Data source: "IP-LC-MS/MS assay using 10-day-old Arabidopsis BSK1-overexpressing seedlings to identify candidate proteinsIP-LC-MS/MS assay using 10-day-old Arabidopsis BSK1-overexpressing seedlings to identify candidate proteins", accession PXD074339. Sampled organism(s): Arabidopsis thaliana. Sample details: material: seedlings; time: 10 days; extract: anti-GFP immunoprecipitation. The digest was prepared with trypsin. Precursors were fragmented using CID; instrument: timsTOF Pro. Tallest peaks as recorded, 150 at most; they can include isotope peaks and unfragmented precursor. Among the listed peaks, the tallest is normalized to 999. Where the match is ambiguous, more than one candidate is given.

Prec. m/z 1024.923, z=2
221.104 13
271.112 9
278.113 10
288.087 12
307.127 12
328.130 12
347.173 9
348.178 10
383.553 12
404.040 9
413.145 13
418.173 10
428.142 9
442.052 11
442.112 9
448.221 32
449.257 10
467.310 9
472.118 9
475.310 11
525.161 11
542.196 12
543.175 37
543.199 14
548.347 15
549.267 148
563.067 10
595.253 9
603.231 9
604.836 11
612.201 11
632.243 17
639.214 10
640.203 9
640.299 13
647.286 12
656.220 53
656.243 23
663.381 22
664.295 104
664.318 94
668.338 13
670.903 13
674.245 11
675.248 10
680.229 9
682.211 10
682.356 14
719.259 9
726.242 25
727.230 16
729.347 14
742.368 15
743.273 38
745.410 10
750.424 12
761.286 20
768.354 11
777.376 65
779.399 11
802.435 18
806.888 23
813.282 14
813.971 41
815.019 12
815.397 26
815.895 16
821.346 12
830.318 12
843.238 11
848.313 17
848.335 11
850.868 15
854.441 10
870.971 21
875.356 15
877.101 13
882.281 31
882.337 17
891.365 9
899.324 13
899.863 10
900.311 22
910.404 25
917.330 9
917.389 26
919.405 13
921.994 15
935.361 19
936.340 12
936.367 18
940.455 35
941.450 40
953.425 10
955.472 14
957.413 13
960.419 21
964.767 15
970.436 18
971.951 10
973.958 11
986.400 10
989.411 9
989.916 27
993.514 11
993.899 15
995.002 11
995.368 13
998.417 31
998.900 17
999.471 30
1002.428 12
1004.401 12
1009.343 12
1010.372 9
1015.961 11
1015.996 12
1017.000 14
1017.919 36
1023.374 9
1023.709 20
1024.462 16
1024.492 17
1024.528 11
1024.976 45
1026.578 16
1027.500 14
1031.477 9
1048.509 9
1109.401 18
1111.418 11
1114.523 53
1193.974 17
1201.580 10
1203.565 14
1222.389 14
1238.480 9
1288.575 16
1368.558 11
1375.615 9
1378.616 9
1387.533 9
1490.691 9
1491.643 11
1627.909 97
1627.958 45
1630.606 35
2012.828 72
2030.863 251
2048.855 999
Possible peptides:
#1 ESDNNNSSSSSYLDTTDGR: very likely, 90%
Modified residues: none
Formula: C78H121N25O40
Calculated monoisotopic mass: 2047.8203 Da
Cleavages seen: 11 of 18
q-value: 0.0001
Residues whose order the peaks leave open: S2-N6, D17-R19
Explained peaks: 347.173 (y3), 428.142 (b4-H2O), 448.221 (y4), 542.196 (b5-H2O), 543.175 (b5-NH3), 549.267 (y5), 656.220 (b6-H2O), 664.295 (y6), 674.245 (b6), 675.248 (b6 M+1), 743.273 (b7-H2O), 761.286 (b7), 777.376 (y7), 848.313 (b8), 850.868 (y16-NH3^2+), 917.330 (b9-H2O), 940.455 (y8), 941.450 (y8 M+1), 960.419 (y18^2+), 1109.401 (b11), 1114.523 (y10), 1288.575 (y12), 1375.615 (y13), 2048.855 (p)